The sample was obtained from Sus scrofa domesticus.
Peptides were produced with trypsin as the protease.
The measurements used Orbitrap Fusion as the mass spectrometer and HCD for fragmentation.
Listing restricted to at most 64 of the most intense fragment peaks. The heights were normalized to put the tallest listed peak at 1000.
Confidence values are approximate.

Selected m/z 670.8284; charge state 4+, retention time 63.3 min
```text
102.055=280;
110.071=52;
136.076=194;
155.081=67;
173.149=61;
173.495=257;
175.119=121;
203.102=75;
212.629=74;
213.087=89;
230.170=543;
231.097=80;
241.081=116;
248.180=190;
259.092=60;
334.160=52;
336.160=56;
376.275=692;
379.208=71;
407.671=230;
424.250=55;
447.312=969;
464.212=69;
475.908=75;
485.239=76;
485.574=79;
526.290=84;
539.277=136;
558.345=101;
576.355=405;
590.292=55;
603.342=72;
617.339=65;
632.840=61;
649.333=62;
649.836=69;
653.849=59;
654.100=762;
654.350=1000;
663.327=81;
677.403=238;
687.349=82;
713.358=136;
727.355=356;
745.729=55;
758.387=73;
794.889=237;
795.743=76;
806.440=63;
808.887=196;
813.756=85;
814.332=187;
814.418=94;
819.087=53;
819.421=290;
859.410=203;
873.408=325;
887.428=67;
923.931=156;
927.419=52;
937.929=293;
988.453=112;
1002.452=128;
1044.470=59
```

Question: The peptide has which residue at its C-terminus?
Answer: K (lysine).

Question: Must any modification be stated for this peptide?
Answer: Yes, the peptide carries a TMT 6/10/11-plex tag on the N-terminus, carbamidomethylation on H1, carbamidomethylation on C3 and a TMT 6/10/11-plex tag on K17.

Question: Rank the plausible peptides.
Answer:
  [TMT6plex]-H[Carbamidomethyl]DC[Carbamidomethyl]DLLREQYEEETEAK[TMT6plex] (prob. 90%)

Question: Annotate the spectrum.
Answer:
immonium E 102.055
immonium H 110.071
immonium Y 136.076
int(ET-CO) 203.102
b1²⁺ 212.629
int(ET-H2O) 213.087
cleaved tag 230.170
int(ET) 231.097
int(EE-H2O) 241.081
int(EE) 259.092
y1 376.275
b4²⁺ 407.671
b1 424.250
y2 447.312
b5²⁺ 464.212
b9³⁺ 485.239
b9³⁺+i 485.574
b2 539.277
y3-H2O 558.345
y3 576.355
b7-NH3²⁺ 590.292
b8²⁺ 663.327
y4 677.403
b9²⁺ 727.355
y5 806.440
b10²⁺ 808.887
b4 814.332
b11²⁺ 873.408
b5 927.419
b12²⁺ 937.929
b13²⁺ 1002.452
b14-NH3²⁺ 1044.470

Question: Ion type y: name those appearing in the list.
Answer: y1, y2, y3, y4 and y5.

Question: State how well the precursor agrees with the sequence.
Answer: Calculated m/z 670.8286 implies an error of -0.3 ppm.